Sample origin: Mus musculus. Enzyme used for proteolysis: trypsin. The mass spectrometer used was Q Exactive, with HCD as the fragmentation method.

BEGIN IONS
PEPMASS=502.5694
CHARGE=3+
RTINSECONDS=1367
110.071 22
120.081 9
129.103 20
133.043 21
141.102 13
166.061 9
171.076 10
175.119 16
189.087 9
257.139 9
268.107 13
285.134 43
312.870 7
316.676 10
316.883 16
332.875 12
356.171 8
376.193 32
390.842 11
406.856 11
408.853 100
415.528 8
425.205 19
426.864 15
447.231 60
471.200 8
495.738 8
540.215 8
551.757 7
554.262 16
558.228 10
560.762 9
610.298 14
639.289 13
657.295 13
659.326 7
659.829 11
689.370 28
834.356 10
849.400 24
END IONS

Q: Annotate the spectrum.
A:
| m/z | ion |
|---|---|
| 175.119 | y1 +R |
| 376.193 | y3 +SN |
| 447.231 | y4 +A |
| 689.370 | y5 +K(gg) |
| 849.400 | y6 +C(cam) |
| 425.205 | y6++ |
| 285.134 | b2 +FH |
| 356.171 | b3 +A |
| 471.200 | b4 +D |
| 558.228 | b5 +S |
| 657.295 | b6 +V |
| 540.215 | b5-H2O |
| 639.289 | b6-H2O |
| 257.139 | a2 |
| 110.071 | immonium H |
| 120.081 | immonium F |
| 133.043 | immonium C(cam) |

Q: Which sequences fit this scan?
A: FHADSVC(cam)K(gg)ASNR - 0.99

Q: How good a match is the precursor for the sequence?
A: A theoretical m/z of 502.5686 puts the error at +1.5 ppm.

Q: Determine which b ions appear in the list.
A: b2, b3, b4, b5 and b6.

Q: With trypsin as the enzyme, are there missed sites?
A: No, none.

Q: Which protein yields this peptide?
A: DET1- and DDB1-associated protein 1 (Dda1, Q9D9Z5), residues 19 to 30.